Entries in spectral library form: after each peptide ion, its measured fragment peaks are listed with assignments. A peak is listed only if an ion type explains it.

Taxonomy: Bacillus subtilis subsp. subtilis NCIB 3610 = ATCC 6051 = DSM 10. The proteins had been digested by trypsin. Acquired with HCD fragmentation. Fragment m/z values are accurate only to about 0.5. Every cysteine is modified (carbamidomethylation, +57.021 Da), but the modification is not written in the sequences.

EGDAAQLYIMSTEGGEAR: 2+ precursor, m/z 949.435
246.13 28 y2
284.09 25 b3-H2O
302.07 24 b3
355.12 47 b4-H2O
373.10 16 b4
375.12 10 y3
426.18 33 b5-H2O
432.20 14 y4
444.09 30 b5
489.13 43 y5
490.27 10 y5 13C
554.19 16 b6-H2O
572.07 23 b6
573.05 9 b6 13C
618.23 10 y6
667.19 22 b7-H2O
685.34 15 b7
719.23 30 y7
720.13 9 y7 13C
806.24 66 y8
807.09 18 y8 13C
848.18 10 b8
937.54 100 y9
1050.39 74 y10
1051.40 16 y10 13C
Confidence: 99%

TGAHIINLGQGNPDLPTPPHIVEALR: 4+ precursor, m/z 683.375
439.21 14 b9^2+
467.88 16 y8^2+
480.25 32 b5
516.42 100 y9^2+
587.40 18 y5
593.27 23 b6
615.52 38 y11^2+
707.32 21 b7
777.90 22 y14^2+
820.35 24 b8
934.50 19 y8
1031.53 25 y9
Confidence: 99%

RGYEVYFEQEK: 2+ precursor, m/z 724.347
276.13 73 y2
386.14 43 y3-H2O
404.15 43 y3
489.13 32 b4-NH3
506.19 81 b4
533.14 35 y4
605.27 100 b5
680.19 20 y5
768.25 92 b6
915.37 49 b7
1044.43 75 b8
1172.53 23 b9
Confidence: 99%

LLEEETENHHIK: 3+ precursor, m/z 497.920
209.09 51 b2-H2O
227.19 55 b2
243.09 36 y2-NH3 or b4^2+
260.23 31 y2
397.19 47 y3
439.71 29 y7^2+
480.15 81 b8^2+
504.32 25 y8^2+
534.24 20 y4
568.73 39 y9^2+
633.46 100 y10^2+
648.22 20 y5
689.99 87 y11^2+
777.34 21 y6
878.38 40 y7
1007.35 20 y8
1136.38 17 y9
Confidence: 99%

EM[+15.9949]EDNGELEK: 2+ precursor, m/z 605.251
259.04 100 b2-H2O
276.17 39 y2
288.12 10 y5^2+
388.09 18 b3-H2O
389.22 47 y3
390.22 12 y3 13C
575.17 39 y5
596.12 25 precursor-H2O^2+
689.31 34 y6
690.31 11 y6 13C
804.24 34 y7
805.34 14 y7 13C
933.31 55 y8
Confidence: 99%